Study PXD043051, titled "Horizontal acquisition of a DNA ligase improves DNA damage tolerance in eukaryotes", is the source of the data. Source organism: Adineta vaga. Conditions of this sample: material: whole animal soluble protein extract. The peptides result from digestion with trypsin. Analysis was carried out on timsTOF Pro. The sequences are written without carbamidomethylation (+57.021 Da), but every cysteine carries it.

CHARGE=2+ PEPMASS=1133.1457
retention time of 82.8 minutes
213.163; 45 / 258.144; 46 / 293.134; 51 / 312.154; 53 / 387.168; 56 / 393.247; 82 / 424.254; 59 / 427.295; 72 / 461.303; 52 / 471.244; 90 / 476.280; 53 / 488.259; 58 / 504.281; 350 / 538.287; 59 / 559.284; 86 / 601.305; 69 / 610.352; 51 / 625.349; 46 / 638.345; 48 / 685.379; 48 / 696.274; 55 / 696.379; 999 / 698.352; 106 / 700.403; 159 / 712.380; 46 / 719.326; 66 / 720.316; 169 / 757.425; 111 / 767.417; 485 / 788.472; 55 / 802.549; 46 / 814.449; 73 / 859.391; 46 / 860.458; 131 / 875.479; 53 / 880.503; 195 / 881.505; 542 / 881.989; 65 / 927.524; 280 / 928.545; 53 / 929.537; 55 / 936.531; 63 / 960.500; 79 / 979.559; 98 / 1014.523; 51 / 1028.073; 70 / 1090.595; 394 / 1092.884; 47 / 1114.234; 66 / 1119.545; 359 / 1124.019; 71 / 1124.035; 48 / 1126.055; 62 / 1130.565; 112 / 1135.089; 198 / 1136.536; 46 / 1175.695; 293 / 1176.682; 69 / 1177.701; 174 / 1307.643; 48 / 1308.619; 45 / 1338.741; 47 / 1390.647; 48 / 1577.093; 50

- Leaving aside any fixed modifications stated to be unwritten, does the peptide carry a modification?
  No modification to report.

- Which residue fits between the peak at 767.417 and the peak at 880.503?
  Gap: 113.086 | Match: leucine or isoleucine (L/I) | Residue mass: 113.084

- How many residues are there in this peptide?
  21 residues.

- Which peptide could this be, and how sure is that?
  VLYQPVGGLYPVVIAPPNVNR (99%)

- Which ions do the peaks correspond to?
  y6 at 696.379, y7 at 767.417, y8 at 880.503, y9 at 979.559, y11 at 1175.695, y12 at 1338.741, y17^2 at 881.505, b2 at 213.163, b4 at 504.281, b6 at 700.403, b7 at 757.425, b8 at 814.449, b9 at 927.524, b10 at 1090.595, PVGGL internal at 424.254